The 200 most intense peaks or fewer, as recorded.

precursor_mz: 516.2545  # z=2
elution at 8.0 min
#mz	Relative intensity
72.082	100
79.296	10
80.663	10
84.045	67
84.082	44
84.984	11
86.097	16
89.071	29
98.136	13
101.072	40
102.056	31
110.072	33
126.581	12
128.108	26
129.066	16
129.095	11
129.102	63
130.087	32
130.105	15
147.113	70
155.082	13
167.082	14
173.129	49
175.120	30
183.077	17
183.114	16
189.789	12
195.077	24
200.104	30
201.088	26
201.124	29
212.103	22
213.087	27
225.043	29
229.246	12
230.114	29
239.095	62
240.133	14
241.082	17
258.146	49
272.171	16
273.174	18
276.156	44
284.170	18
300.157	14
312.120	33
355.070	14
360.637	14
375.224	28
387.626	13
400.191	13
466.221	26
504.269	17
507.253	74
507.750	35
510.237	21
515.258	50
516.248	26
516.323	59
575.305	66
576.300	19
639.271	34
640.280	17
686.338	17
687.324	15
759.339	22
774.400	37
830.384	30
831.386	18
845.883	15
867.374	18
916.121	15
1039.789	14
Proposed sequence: QEAQAEVEK
Probability correct: 99%
Competing matches: none close
Modifications: none
Molecular formula: C42H70N12O18
Monoisotopic mass: 1030.4931 Da
Error: +1.3 ppm
Intensity explained: 49%
Cleavages seen: 6 of 8
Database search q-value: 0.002
Stretches of unproven order: Q1-E2, A3-Q4
Ions assigned: imm V at 72.082; imm E-H2O at 84.045; imm K-NH3 at 84.082; a1 at 101.072; imm E at 102.056; y1-H2O at 129.102; y1-NH3 at 130.087; y1-H2O M+1 at 130.105; y1 at 147.113; a2 at 230.114; b2-NH3 at 241.082; y2-H2O at 258.146; y2 at 276.156; internal-AEV at 300.157; b3-NH3 at 312.120; y3 at 375.224; y4 at 504.269; prec-H2O^2 at 507.253; prec-H2O^2 M+1 at 507.750; b5-H2O at 510.237; y5 at 575.305; b6-H2O at 639.271; b6-H2O M+1 at 640.280; y6-NH3 at 686.338; y7 at 774.400

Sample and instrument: Protein digestion was performed with trypsin. Fragmentation was done with HCD.